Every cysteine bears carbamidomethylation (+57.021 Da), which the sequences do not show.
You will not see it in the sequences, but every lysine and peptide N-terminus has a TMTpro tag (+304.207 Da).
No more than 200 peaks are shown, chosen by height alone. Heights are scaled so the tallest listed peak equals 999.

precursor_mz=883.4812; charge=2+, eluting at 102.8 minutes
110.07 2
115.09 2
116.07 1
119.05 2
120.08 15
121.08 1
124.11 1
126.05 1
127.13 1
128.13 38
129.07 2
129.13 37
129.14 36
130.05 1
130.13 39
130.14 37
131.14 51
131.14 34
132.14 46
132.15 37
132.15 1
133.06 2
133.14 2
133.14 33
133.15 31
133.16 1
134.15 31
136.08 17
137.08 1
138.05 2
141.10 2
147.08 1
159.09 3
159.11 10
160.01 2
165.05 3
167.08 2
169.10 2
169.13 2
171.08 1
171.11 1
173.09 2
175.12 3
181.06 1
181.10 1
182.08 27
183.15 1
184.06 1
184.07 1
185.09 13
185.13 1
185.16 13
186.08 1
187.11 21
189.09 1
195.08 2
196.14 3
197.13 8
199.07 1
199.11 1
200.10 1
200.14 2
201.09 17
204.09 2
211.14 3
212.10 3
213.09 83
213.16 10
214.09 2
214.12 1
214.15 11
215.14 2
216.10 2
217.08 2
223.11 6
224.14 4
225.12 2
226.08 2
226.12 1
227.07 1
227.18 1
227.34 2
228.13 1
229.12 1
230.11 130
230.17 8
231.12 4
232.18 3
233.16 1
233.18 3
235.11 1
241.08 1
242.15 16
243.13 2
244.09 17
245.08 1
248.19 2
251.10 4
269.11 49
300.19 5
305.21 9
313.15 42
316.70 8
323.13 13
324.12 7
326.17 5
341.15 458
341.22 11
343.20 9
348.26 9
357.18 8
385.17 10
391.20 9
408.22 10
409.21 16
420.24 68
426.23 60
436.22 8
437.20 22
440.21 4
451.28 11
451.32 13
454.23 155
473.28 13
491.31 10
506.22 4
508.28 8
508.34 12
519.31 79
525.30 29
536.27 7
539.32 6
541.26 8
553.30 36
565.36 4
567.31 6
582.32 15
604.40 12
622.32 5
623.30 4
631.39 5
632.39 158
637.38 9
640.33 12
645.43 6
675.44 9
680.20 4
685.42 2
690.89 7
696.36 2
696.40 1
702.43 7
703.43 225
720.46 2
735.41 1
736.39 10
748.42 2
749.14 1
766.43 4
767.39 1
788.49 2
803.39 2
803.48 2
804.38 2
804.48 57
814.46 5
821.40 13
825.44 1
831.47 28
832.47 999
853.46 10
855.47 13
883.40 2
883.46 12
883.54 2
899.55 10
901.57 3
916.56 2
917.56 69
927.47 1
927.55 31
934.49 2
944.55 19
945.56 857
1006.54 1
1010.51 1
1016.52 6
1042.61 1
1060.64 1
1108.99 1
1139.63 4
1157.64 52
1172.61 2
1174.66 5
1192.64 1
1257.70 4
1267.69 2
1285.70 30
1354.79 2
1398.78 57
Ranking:
1) DVLAEIPDQLVSY	0.99
PTMs: only the fixed ones; Precursor mass error: +0.5 ppm; Cleavages seen: 12 of 12; Species: Rattus norvegicus; Precursor neutral mass: 1764.948 Da; Specificity: one end was not made by the enzyme; Stretches of unproven order: none
Fragment ions: 127.13 tag reporter, 128.13 tag reporter, 129.13 tag reporter, 129.14 tag reporter, 130.13 tag reporter, 130.14 tag reporter, 131.14 tag reporter, 131.14 tag reporter, 132.14 tag reporter, 132.15 tag reporter, 132.15 tag reporter, 133.14 tag reporter, 133.14 tag reporter, 133.15 tag reporter, 133.16 tag reporter, 134.15 tag reporter, 136.08 Imm-Y, 137.08 Imm-Y M+1, 159.11 int. VS-CO, 169.10 int. VS-H2O, 173.09 int. AE-CO, 182.08 y1+, 183.15 int. IP-CO, 185.09 int. PD-CO, 185.13 int. LA, 185.16 int. VL-CO, 187.11 int. VS, 201.09 int. AE, 211.14 int. IP, 213.09 int. PD, 213.16 int. VL, 214.09 int. PD M+1, 214.15 int. QL-CO, 215.14 int. EI-CO, 216.10 int. DQ-CO, 225.12 int. EI-H2O, 242.15 int. QL, 243.13 int. EI, 244.09 int. DQ, 251.10 y2-H2O+, 269.11 y2+, 300.19 int. LVS, 305.21 tag ion, 326.17 int. IPD, 341.15 int. PDQ, 341.22 int. QLV, 357.18 int. DQL, 420.24 b1+, 454.23 int. IPDQ, 491.31 a2+, 519.31 b2+, 553.30 int. PDQLV, 604.40 a3+, 632.39 b3+, 640.33 int. PDQLVS, 675.44 a4+, 685.42 b4-H2O+, 703.43 b4+, 803.39 y7-H2O+, 804.38 y7-NH3+, 804.48 a5+, 814.46 b5-H2O+, 821.40 y7+, 832.47 b5+, 917.56 a6+, 927.55 b6-H2O+, 934.49 y8+, 945.56 b6+, 1042.61 b7+, 1139.63 b8-H2O+, 1157.64 b8+, 1257.70 a9+, 1267.69 b9-H2O+, 1285.70 b9+, 1398.78 b10+

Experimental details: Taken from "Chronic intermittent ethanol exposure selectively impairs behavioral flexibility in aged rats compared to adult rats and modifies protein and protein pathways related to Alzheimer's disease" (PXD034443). Sample species: Rattus norvegicus. Experimental condition: material: hippocampus; time: aged (70 weeks old at start); tmt mix: ethanol gavage and water gavage rats; fraction: 18. Cleavage enzyme: trypsin. Spectra from Q Exactive HF.